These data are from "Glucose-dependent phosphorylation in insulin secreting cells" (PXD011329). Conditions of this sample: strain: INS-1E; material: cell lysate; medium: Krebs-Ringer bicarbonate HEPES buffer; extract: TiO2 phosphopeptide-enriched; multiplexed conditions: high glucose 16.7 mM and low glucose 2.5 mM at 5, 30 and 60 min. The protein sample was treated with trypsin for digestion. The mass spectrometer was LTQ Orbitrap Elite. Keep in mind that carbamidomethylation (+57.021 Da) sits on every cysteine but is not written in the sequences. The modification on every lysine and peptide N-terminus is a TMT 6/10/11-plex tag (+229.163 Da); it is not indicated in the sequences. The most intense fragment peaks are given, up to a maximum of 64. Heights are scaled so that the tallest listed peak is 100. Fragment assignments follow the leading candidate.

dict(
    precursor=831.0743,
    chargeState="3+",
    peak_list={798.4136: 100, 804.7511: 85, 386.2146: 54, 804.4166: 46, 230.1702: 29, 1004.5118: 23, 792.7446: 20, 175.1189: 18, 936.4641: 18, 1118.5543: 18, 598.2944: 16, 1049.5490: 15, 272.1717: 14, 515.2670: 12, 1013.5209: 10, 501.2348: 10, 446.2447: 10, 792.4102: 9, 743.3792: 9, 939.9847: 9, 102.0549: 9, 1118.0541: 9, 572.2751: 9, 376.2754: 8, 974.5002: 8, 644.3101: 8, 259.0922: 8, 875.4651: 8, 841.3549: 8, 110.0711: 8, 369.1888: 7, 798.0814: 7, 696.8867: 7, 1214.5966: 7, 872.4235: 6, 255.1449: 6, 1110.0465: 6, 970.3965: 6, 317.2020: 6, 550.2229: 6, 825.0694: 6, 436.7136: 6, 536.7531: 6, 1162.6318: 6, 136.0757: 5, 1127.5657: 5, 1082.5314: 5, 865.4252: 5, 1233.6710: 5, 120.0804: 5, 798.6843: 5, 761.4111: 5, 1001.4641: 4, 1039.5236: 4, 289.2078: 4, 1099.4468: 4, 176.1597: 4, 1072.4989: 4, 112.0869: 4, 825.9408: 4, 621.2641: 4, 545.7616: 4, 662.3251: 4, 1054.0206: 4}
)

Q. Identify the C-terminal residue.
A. Arginine, i.e. R.

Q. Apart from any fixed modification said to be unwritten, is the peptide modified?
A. Yes, report phosphorylation on S3.

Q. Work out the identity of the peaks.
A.
175.1189,y1+ +R
272.1717,y2+ +P
386.2146,y3+ +N
598.2944,y5+ +PD
696.8867,y13++
761.4111,y14++ +E
875.4651,y16++ +VE
939.9847,y17++ +E
317.2020,b1+ +S
446.2447,b2+ +E
841.3549,b5+ +S(ph)EV
970.3965,b6+ +E
1099.4468,b7+ +E
255.1449,y2-NH3+
369.1888,y3-NH3+
865.4252,y7-NH3+
936.4641,y8-NH3+
1049.5490,y9-NH3+
1162.6318,y10-NH3+
1233.6710,y11-NH3+
974.5002,y18-H3PO4++
515.2670,b3-H3PO4+
644.3101,b4-H3PO4+
743.3792,b5-H3PO4+
872.4235,b6-H3PO4+
1001.4641,b7-H3PO4+
1072.4989,b8-H3PO4+
1004.5118,b17-H3PO4++
289.2078,a1+
798.4136,prec-H3PO4+++
825.0694,prec-H2O+++
259.0922,internal EE
102.0549,imm E
112.0869,imm R-NH3
230.1702,intact tag

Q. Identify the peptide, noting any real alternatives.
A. {"SES(ph)EVEEAAAIIAQRPDNPR": 0.99}

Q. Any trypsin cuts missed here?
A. No.